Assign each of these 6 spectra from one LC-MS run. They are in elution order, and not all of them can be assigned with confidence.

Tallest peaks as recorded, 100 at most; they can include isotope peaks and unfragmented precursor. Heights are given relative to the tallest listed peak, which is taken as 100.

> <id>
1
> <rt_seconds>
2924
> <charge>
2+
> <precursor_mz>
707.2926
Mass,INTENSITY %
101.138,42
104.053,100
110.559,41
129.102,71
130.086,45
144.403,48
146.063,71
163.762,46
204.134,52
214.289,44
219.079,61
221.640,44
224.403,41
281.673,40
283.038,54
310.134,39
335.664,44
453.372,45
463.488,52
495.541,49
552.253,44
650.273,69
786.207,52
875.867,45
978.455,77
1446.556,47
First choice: MSGC(+57.02)SQLC(+57.02)DDLK
Est. probability: 90%
Modifications: carbamidomethylation on C4 and carbamidomethylation on C8
Formula: C54H92N16O22S3
Calculated mass: 1412.5734 Da
Explained intensity: 31%
Bond coverage: 3 of 11
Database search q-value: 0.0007
From protein: LDL receptor related protein 1 (LRP1, A0A671UYE3)
Precursor neutral mass: 1412.571 Da
Ions assigned: 104.053 = imm. M, 129.102 = y1-H2O, 130.086 = y1-NH3, 219.079 = b2, 650.273 = y5, 978.455 = y8

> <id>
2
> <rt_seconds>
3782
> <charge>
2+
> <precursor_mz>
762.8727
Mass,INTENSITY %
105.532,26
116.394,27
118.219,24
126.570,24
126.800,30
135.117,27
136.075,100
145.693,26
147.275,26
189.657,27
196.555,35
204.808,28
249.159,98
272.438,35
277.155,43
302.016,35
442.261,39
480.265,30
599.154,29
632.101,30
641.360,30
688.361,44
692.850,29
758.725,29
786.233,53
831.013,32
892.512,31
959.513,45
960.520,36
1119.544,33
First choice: YLEC(+57.02)SALNQEGIK
Est. probability: 90%
Modifications: carbamidomethylation on C4
Formula: C65H105N17O23S
Calculated mass: 1523.7290 Da
Explained intensity: 39%
Bond coverage: 4 of 12
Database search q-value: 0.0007
From protein: Rho-related GTP-binding protein RhoG (RHOG, A0A671V767)
Precursor neutral mass: 1523.731 Da
Ions assigned: 136.075 = imm. Y, 249.159 = a2, 277.155 = b2, 480.265 = y9²⁺, 688.361 = y6, 959.513 = y9, 960.520 = y9 isotope, 1119.544 = y10

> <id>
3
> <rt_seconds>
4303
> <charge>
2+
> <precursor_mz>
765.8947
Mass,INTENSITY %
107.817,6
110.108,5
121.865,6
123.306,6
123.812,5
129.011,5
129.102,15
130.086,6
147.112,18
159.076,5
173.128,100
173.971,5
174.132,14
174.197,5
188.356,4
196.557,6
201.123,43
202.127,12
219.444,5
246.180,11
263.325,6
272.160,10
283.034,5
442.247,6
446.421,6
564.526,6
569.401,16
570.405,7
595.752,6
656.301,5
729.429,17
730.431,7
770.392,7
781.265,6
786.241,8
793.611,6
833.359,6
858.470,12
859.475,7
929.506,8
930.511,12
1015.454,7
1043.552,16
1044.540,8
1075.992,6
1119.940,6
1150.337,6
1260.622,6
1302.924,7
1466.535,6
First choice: SLASENAEC(+57.02)PLLVK
Est. probability: 99%
Modifications: carbamidomethylation on C9
Formula: C65H111N17O23S
Calculated mass: 1529.7759 Da
Explained intensity: 63%
Bond coverage: 9 of 13
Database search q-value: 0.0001
From protein: Serine protease 59, putative (prss59, A0A671XAI2)
Precursor neutral mass: 1529.775 Da
Ions assigned: 129.102 = y1-H2O, 130.086 = y1-NH3, 147.112 = y1, 159.076 = int(AS), 173.128 = a2, 174.132 = a2 isotope, 201.123 = b2, 202.127 = b2 isotope, 246.180 = y2, 272.160 = b3, 569.401 = y5, 570.405 = y5 isotope, 729.429 = y6, 730.431 = y6 isotope, 858.470 = y7, 859.475 = y7 isotope, 929.506 = y8, 1043.552 = y9

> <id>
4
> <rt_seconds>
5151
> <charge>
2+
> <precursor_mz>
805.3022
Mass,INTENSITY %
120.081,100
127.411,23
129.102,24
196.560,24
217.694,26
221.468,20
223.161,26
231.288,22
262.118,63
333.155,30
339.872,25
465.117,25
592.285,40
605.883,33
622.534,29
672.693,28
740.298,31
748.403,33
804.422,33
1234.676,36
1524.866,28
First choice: FNAC(+57.02)DFDDMM(+15.99)AEK
Est. probability: 50%
Next best: FNAC(+57.02)DFDDM(+15.99)MAEK - 40%
From protein: Ribosomal protein L10 (RPL10L, A0A671XXB7)
Precursor neutral mass: 1608.590 Da
Ions assigned (best match): 120.081 = imm. F, 129.102 = y1-H2O, 262.118 = b2, 333.155 = b3, 740.298 = y6

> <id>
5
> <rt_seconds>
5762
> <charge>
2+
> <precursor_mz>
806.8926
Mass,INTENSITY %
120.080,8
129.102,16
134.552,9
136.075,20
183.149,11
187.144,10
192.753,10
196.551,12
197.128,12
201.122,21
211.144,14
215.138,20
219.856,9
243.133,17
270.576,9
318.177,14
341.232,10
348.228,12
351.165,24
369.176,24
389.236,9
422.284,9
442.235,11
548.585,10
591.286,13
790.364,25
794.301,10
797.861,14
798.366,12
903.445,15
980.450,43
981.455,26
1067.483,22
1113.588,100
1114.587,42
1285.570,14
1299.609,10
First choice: LTLSMSPDESYLEK
Est. probability: 90%
Modifications: none
Formula: C70H113N15O26S
Calculated mass: 1611.7702 Da
Explained intensity: 29%
Bond coverage: 5 of 13
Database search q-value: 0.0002
From protein: Presequence protease, mitochondrial (PITRM1, A0A671YWV9)
Precursor neutral mass: 1611.771 Da
Ions assigned: 129.102 = y1-H2O, 136.075 = imm. Y, 187.144 = a2, 197.128 = b2-H2O, 215.138 = b2, 389.236 = y3, 980.450 = y8, 981.455 = y8 isotope, 1067.483 = y9, 1285.570 = y11

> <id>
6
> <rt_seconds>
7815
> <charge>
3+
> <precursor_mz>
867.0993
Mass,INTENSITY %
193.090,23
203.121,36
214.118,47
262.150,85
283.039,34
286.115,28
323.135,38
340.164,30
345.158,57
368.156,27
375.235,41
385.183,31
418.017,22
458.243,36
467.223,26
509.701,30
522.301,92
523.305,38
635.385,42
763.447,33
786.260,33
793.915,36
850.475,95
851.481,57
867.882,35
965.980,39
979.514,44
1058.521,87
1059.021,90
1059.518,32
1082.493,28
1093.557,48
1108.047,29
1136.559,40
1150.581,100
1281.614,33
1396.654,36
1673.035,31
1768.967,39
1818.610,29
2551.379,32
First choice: VNNGVWDLDRPLEDDC(+57.02)SLQLLK
Est. probability: 60%
Precursor neutral mass: 2598.276 Da
Ions assigned: 214.118 = b2, 286.115 = int(NNG), 368.156 = b4-NH3, 385.183 = b4, 467.223 = b5-NH3, 793.915 = y13²⁺, 1058.521 = y17²⁺, 1059.021 = y17²⁺ isotope, 1059.518 = y17²⁺ 2nd isotope, 1108.047 = y18²⁺, 1136.559 = y19²⁺

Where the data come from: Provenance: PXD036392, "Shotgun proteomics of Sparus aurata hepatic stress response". Organism: Sparus aurata. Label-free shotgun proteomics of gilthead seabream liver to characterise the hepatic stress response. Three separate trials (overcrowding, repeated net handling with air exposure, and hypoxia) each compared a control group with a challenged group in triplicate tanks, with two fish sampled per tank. Liver proteins extracted in urea/thiourea/CHAPS, cleaned up, SP3 digestion with Trypsin/LysC; 500 ng peptides on nanoLC (50 cm C18 EASY-Spray) coupled to Q Exactive, positive-mode DDA top-10 HCD, label-free. Recorded for this sample: material: liver; trial: net handling; time: 45 days. Enzyme used for proteolysis: trypsin. Measurements were performed with Q Exactive as the instrument.